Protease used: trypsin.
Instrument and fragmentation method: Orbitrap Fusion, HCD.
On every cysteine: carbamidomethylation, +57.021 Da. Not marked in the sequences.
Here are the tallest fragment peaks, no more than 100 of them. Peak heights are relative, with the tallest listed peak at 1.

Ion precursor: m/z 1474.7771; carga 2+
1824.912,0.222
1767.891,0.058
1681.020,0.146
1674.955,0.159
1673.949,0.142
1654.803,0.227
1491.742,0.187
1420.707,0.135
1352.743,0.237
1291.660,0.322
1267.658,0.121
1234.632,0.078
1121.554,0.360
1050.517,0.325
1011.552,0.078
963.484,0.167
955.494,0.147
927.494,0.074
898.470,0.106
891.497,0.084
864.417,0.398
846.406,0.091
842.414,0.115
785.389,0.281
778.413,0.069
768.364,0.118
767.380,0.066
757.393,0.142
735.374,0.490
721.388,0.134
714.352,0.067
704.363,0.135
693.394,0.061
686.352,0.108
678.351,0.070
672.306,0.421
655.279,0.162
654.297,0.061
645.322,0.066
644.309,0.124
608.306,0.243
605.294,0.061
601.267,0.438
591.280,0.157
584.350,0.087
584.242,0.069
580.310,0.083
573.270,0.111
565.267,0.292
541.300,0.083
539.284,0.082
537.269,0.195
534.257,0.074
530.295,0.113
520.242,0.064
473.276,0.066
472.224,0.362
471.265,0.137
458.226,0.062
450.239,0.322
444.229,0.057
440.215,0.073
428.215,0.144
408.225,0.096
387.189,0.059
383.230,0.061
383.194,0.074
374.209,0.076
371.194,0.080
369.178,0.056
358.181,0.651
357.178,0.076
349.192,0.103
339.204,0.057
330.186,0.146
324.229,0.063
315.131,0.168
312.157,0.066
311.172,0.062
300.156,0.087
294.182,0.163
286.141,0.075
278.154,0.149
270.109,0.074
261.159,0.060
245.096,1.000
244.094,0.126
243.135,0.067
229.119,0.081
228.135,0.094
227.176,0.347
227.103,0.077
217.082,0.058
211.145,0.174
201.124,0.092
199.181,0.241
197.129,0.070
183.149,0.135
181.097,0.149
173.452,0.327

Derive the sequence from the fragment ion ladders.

The 2+ precursor at m/z 1474.7771 corresponds to a neutral mass of 2947.540 Da.

From a start of water plus a proton (19.018), the y ions read from the C-terminal end:
y2 278.154: +259.136 = tentatively K + M, order unknown
y3 349.192: +71.038 = A
y4 450.239: +101.047 = T
y5 565.267: +115.028 = D
y6 678.351: +113.084 = L/I
y7 735.374: +57.023 = G
y8 864.417: +129.043 = E
y9 963.484: +99.067 = V
y10 1050.517: +87.033 = S
y11 1121.554: +71.037 = A
y12 1234.632: +113.078 = L/I
y13 1291.660: +57.028 = G
y14 1420.707: +129.047 = E
y15 1491.742: +71.035 = A
y16 1654.803: +163.061 = Y
y17 1767.891: +113.088 = L/I
y18 1824.912: +57.021 = G
Last y ion to MH+: 1123.63 = a gap, left open

b ions: N-terminus first, starting mass one proton (1.007):
b2 227.176: +226.169 = possibly L/I + L/I
b(n) 584.350: +357.174 = a gap, left open
b(n) 1011.552: +427.202 = a gap, left open

Given the precursor mass, the b ion at 1011.552 and the y ion at 1824.912 break bonds that are 113.09 apart: L/I

Result: [226.169 Da][357.174 Da][427.202 Da]LGLYAEGLASVEGLDTA[259.136 Da], incomplete where a mass is shown. L stands for leucine or isoleucine, which have the same mass.

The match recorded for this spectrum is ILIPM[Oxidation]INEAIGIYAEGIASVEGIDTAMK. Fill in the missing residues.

226.169: IL, 226.168 by calculation
357.174: IPM[Oxidation], 357.172 by calculation
427.202: INEA, 427.207 by calculation
259.136: MK, 259.135 by calculation
The peptide's calculated mass is 2947.529 Da.

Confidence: 99%
What each peak is: 199.181: a2; 227.176: b2; 278.154: y2; 286.141: internal-VEG; 300.156: internal-EGI; 315.131: internal-NEA; 324.229: internal-LIP; 349.192: y3; 357.178: internal-INE; 358.181: internal-IPM[Oxidation]; 371.194: internal-EAIG; 387.189: internal-ASVE; 428.215: internal-INEA; 450.239: y4; 471.265: internal-LIPM[Oxidation]; 472.224: internal-PM[Oxidation]IN; 565.267: y5; 584.350: b5; 601.267: internal-PM[Oxidation]INE; 672.306: internal-PM[Oxidation]INEA; 678.351: y6; 735.374: y7; 846.406: y8-H2O; 864.417: y8; 963.484: y9; 1011.552: b9; 1050.517: y10; 1121.554: y11; 1234.632: y12; 1291.660: y13; 1420.707: y14; 1491.742: y15; 1654.803: y16; 1767.891: y17; 1824.912: y18